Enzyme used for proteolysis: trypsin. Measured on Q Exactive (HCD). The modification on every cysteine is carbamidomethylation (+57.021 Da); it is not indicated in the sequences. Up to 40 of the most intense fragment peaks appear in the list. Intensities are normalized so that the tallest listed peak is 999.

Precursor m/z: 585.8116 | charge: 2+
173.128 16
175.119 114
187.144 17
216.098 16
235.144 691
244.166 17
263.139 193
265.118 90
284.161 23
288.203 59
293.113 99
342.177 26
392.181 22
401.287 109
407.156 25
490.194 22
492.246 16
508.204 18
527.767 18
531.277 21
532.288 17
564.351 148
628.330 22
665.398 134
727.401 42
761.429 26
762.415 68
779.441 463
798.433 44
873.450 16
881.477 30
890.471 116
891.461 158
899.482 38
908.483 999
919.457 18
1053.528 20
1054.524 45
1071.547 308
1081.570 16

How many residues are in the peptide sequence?
9 residues.

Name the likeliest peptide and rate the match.
- VYENTYLIR - 99%

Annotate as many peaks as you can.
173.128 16 ?
175.119 114 y1
187.144 17 ?
216.098 16 internal-NT
235.144 691 a2
244.166 17 ?
263.139 193 b2
265.118 90 internal-TY
284.161 23 ?
288.203 59 y2
293.113 99 internal-YE
342.177 26 ?
392.181 22 b3
401.287 109 y3
407.156 25 internal-YEN
490.194 22 ?
492.246 16 internal-NTYL
508.204 18 internal-YENT
527.767 18 y8-NH3++
531.277 21 ?
532.288 17 ?
564.351 148 y4
628.330 22 ?
665.398 134 y5
727.401 42 ?
761.429 26 y6-H2O
762.415 68 y6-NH3
779.441 463 y6
798.433 44 ?
873.450 16 ?
881.477 30 ?
890.471 116 y7-H2O
891.461 158 y7-NH3
899.482 38 ?
908.483 999 y7
919.457 18 ?
1053.528 20 y8-H2O
1054.524 45 y8-NH3
1071.547 308 y8
1081.570 16 ?

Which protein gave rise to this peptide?
Probable inorganic carbon transporter subunit DabA (dabA, O67026), residues 110 to 118.

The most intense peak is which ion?
m/z 908.483 is assigned as y7, that is, the last 7 residues (ENTYLIR), charge 1+.

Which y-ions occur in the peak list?
y1, y2, y3, y4, y5, y6, y7 and y8.

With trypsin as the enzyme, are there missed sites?
No missed sites.